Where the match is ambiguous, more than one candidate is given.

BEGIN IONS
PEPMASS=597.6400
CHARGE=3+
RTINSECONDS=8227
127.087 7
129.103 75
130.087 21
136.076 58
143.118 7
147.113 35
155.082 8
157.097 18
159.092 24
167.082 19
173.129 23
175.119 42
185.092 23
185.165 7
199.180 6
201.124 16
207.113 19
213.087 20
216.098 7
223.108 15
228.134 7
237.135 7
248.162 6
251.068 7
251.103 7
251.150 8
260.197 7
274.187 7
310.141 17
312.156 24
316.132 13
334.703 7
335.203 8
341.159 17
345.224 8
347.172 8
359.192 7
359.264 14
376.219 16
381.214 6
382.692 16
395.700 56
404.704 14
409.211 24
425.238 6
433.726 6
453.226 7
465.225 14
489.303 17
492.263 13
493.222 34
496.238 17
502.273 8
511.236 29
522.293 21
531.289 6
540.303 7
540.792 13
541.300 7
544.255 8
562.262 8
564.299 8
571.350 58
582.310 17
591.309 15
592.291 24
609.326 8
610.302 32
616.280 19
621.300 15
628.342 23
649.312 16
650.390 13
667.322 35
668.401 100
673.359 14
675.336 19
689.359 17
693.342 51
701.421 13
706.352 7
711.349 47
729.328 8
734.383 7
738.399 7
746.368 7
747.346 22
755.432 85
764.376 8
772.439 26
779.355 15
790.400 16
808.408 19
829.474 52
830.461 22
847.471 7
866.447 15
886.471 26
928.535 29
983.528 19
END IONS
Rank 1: EMLHVTPPMSPPDVLK [0.90]
Monoisotopic mass: 1789.9107 Da; Intensity explained: 58%; Bond coverage: 11 of 15; Source protein: Sulfide:quinone oxidoreductase, mitochondrial (SQOR, Q9Y6N5); Species: Homo sapiens
Fragment ions: 129.103 (y1-H2O+), 130.087 (y1-NH3+), 147.113 (y1+), 157.097 (internal SP-CO), 167.082 (internal SP-H2O), 173.129 (internal VT-CO), 185.092 (internal SP), 201.124 (internal VT), 213.087 (internal PD), 237.135 (internal HV), 251.150 (internal LH), 260.197 (y2+), 310.141 (internal PPD), 312.156 (internal PDV), 316.132 (internal PMS), 334.703 (y6++), 347.172 (b6-H2O++), 359.264 (y3+), 395.700 (b7-H2O++), 404.704 (b7++), 409.211 (internal PPDV), 425.238 (internal PDVL), 453.226 (b8++), 492.263 (y9++), 493.222 (b4-H2O+), 511.236 (b4+), 522.293 (internal PPDVL), 540.792 (y10++), 562.262 (b10++), 571.350 (y5+), 582.310 (y11-H2O++), 591.309 (y11++), 592.291 (b5-H2O+), 610.302 (b5+), 650.390 (y6-H2O+), 668.401 (y6+), 693.342 (b6-H2O+), 711.349 (b6+), 738.399 (y7-NH3+), 755.432 (y7+), 790.400 (b7-H2O+), 808.408 (b7+), 886.471 (y8+), 983.528 (y9+)

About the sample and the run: Sample organism: Homo sapiens. Conditions of this sample: material: colon mucosa biopsy (sigmoid); clinical group: ulcerative colitis (non-inflamed tissue); method: nanoLC C18, Q Exactive Plus, positive DDA, label-free. Fragmentation mode: HCD.